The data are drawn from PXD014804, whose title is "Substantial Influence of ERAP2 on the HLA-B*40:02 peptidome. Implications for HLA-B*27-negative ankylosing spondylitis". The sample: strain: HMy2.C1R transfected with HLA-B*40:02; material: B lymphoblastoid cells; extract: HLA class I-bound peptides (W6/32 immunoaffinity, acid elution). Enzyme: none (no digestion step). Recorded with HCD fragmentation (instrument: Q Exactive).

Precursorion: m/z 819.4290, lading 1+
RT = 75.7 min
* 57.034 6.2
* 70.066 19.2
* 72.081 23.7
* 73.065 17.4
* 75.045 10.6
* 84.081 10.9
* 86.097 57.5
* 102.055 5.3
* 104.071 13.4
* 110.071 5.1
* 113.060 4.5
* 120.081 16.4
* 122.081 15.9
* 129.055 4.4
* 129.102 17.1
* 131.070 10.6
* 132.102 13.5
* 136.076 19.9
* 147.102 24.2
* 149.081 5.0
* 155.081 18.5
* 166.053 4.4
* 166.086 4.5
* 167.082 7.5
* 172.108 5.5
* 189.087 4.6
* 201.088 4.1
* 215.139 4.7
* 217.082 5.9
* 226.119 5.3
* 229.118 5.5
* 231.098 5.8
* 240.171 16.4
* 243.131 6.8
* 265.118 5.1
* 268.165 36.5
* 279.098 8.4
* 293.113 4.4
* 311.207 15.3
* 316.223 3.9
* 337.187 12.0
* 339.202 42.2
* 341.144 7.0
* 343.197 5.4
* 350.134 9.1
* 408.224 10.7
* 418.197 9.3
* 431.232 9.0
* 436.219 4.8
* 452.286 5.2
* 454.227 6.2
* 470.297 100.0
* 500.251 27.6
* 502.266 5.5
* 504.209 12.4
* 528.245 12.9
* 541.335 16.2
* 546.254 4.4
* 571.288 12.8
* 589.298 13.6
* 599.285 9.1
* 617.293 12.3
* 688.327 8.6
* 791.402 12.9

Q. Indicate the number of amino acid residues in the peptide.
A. Length: 8 residues.

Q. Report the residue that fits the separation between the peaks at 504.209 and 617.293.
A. The observed gap, 113.084, agrees with the residue mass of leucine or isoleucine (L/I), 113.084.

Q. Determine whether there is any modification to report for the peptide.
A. Modifications to report: none.

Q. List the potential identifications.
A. YDAPGIAL [almost certain, 98%]

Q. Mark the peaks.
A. 470.297 is y5, 86.097 is L/I immonium, 339.202 is int APGI, 268.165 is int PGI, 136.076 is Y immonium, 70.066 is P immonium, 541.335 is y6, 589.298 is a6, 132.102 is y1, 504.209 is b5, 617.293 is b6, 599.285 is b6-H2O, 350.134 is b3, 688.327 is b7, 279.098 is b2, 341.144 is int DAPG, 226.119 is int APG, 316.223 is y3

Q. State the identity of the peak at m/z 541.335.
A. The ion y6 accounts for m/z 541.335: the last 6 residues (APGIAL), charge 1+.

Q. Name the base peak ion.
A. m/z 470.297 is assigned as y5, that is, the last 5 residues (PGIAL), charge 1+.

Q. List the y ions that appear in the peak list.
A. y1, y3, y5 and y6.